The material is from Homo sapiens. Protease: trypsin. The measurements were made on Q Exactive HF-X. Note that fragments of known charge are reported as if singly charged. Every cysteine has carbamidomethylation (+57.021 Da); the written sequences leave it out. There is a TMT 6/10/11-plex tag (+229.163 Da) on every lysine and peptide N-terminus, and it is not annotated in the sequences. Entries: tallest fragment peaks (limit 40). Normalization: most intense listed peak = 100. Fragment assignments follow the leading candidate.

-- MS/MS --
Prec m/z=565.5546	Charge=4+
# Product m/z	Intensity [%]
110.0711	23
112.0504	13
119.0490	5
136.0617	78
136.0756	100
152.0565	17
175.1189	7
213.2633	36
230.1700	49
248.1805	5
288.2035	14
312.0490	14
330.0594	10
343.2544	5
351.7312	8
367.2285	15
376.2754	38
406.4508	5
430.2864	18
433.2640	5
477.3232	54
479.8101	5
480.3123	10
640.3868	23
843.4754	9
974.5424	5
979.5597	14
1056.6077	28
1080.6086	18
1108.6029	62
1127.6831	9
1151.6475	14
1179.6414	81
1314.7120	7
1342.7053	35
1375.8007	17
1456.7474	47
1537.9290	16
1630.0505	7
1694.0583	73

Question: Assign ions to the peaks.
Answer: {"y1": 376.2754, "y2": 477.3232, "y3": 640.3868, "b2(2+)": 351.7312, "b3(2+)": 433.2640, "b4": 979.5597, "b5": 1108.6029, "b6": 1179.6414, "b7": 1342.7053, "b8": 1456.7474, "a5": 1080.6086, "a6": 1151.6475, "a7": 1314.7120, "immonium Y": 136.0756, "whole tag": 230.1700}

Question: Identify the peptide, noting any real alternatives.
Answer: KDYNEAYNYYTK
Confidence: 0.99
Could also be: none found

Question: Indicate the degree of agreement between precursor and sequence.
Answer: The computed m/z is 565.5530; the error is therefore +2.9 ppm.